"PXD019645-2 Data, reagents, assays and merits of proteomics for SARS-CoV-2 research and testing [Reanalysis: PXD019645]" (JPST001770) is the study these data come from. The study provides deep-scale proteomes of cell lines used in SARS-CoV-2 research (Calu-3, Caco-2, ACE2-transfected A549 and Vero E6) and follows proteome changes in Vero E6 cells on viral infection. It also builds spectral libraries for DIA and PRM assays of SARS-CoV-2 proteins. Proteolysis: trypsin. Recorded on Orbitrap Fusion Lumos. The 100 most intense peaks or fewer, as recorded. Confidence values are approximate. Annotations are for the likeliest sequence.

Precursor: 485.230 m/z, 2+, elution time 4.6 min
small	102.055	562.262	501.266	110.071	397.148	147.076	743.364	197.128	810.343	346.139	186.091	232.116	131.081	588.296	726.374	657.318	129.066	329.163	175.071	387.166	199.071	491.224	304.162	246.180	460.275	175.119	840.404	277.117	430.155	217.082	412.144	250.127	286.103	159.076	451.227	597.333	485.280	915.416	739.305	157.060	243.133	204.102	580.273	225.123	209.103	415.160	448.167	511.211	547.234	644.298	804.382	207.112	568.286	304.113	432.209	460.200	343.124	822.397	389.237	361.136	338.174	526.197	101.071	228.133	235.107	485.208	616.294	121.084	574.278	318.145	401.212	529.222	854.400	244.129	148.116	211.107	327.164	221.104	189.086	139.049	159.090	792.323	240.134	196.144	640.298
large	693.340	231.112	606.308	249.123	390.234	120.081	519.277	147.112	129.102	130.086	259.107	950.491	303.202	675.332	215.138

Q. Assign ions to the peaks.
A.
mz,ion
147.112,y1 +K
246.180,y2 +V
303.202,y3 +G
390.234,y4 +S
519.277,y5 +E
606.308,y6 +S
693.340,y7 +S
840.404,y8 +F
277.117,b2 +EF
129.102,y1-H2O
130.086,y1-NH3
501.266,y5-H2O
588.296,y6-H2O
675.332,y7-H2O
822.397,y8-H2O
259.107,b2-H2O
346.139,b3-H2O
102.055,a1
249.123,a2
147.076,int SS-CO
157.060,int SS-H2O
175.071,int SS
189.086,int SE-CO
199.071,int SE-H2O
207.112,int FS-CO
217.082,int SE
235.107,int FS
244.129,int SGV
286.103,int SSE-H2O
304.113,int SSE
361.136,int SESG
120.081,Imm-F
121.084,Imm-F isotope
148.116,y1 isotope
250.127,a2 isotope

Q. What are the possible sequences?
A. EFSSESGVK [almost certain]